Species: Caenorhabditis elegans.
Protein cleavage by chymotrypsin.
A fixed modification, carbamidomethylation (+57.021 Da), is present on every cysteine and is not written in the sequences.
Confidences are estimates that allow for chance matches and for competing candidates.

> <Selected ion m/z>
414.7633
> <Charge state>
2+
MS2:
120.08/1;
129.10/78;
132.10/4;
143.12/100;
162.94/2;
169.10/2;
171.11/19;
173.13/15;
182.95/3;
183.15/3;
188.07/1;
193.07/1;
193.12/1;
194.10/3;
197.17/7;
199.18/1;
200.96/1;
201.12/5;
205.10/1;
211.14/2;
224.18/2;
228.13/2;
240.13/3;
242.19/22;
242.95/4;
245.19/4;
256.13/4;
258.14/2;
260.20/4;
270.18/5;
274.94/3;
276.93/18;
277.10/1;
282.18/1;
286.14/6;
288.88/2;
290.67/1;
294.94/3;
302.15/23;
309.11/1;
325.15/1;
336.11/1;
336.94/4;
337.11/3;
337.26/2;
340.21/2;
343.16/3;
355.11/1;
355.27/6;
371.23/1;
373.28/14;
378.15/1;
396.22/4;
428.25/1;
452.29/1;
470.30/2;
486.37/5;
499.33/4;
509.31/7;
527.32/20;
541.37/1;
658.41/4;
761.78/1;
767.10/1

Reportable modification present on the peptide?
The answer is no.

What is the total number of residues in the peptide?
Length: 8 residues.

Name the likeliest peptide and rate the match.
GLGDIKLL (99%)

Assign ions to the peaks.
y1: 132.10
a2: 143.12
b2: 171.11
b3: 228.13
y2: 245.19
internal-LGD: 286.14
b4-H2O: 325.15
b7-H2O(2+): 340.21
b4: 343.16
y3-H2O: 355.27
y3: 373.28
internal-DIKL: 470.30
y4: 486.37
y6: 658.41

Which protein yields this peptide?
Nuclear Pore complex Protein (npp-9, Q86G90), residues 793 to 800.